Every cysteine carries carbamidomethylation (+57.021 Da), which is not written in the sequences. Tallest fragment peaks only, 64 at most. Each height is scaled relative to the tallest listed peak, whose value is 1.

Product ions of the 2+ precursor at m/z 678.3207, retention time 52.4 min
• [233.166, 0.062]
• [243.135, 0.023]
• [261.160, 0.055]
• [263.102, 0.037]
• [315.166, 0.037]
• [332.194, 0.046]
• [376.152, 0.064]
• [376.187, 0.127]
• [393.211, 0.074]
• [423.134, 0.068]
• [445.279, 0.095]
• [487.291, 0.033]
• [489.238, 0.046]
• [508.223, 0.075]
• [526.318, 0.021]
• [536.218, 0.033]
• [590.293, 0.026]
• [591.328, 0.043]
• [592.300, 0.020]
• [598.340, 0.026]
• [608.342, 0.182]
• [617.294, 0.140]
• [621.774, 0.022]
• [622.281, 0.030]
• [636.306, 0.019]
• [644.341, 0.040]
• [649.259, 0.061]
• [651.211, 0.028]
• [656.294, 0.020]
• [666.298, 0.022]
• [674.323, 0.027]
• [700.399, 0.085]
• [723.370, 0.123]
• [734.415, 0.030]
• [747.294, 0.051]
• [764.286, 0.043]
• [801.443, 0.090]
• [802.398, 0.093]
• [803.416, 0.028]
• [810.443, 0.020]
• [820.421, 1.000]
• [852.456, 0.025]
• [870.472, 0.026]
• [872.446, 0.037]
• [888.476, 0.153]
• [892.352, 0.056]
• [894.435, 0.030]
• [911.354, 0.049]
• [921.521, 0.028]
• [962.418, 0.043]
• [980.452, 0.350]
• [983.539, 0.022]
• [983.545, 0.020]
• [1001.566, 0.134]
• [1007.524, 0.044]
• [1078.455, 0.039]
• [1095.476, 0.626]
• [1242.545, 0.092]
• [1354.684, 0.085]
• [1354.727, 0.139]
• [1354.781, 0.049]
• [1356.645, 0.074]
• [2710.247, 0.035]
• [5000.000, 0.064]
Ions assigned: 332.194 [y3+] | 445.279 [y4+] | 608.342 [y5+] | 723.370 [y6+] | 820.421 [y7+] | 980.452 [y8+] | 1095.476 [y9+] | 1242.545 [y10+] | 621.774 [y10++] | 261.160 [b2+] | 376.187 [b3+] | 536.218 [b4+] | 911.354 [b7+] | 315.166 [y3-NH3+] | 1078.455 [y9-NH3+] | 233.166 [a2+] | 508.223 [a4+] | 263.102 [int FD] | 376.152 [int PDY] | 423.134 [int FDC] | 489.238 [int PDYL] | 617.294 [int PDYLQ] | 622.281 [y10++ isotope]
Peptide call: LFDCPDYLQGK - 0.99
Modified residues: only the fixed ones
Molecular formula: C61H90N14O19S
Mass error: +3.0 ppm
Explained intensity: 63%
Cleavages seen: 8 of 10
Measured neutral mass: 1354.627 Da
Residues whose order the peaks leave open: Q9-K11

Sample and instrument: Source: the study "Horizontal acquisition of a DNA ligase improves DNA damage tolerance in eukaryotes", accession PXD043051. The biological material was derived from Adineta vaga. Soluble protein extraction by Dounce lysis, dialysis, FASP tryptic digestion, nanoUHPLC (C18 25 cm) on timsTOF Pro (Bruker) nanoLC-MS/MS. Sample conditions: material: whole animal soluble protein extract. Digest: trypsin. Acquisition was done on timsTOF Pro.